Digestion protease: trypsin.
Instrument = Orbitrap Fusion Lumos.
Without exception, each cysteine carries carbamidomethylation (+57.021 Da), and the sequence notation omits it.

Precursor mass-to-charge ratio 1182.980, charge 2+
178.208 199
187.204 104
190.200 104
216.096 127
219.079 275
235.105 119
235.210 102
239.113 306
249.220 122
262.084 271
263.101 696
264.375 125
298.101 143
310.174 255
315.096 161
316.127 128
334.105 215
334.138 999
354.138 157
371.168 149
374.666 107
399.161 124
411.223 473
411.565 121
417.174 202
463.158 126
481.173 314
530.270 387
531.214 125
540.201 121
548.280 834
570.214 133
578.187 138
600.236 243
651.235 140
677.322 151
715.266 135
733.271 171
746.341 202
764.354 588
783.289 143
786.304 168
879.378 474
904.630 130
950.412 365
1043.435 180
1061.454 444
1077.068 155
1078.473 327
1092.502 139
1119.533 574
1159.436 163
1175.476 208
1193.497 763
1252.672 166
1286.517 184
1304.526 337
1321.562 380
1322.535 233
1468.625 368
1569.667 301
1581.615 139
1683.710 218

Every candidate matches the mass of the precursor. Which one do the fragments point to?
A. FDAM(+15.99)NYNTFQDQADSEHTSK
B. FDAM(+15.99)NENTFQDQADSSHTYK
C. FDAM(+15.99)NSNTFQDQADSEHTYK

The answer is C, FDAM(+15.99)NSNTFQDQADSEHTYK.

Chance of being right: 99%
Annotation: 310.174: y2, 411.223: y3, 548.280: y4, 677.322: y5, 764.354: y6, 879.378: y7, 950.412: y8, 1078.473: y9, 1193.497: y10, 1321.562: y11, 1468.625: y12, 1569.667: y13, 1683.710: y14, 263.101: b2, 334.138: b3, 481.173: b4, 530.270: y4-H2O, 746.341: y6-H2O, 1061.454: y9-NH3, 1304.526: y11-NH3, 316.127: b3-H2O, 417.174: b4-CH4SO, 463.158: b4-H2O, 531.214: b5-CH4SO, 578.187: b5-NH3, 235.105: a2, 216.096: internal-NT, 219.079: internal-AM(+15.99), 239.113: internal-HT, 262.084: internal-M(+15.99)N, 334.105: internal-DAM(+15.99), 354.138: internal-SEH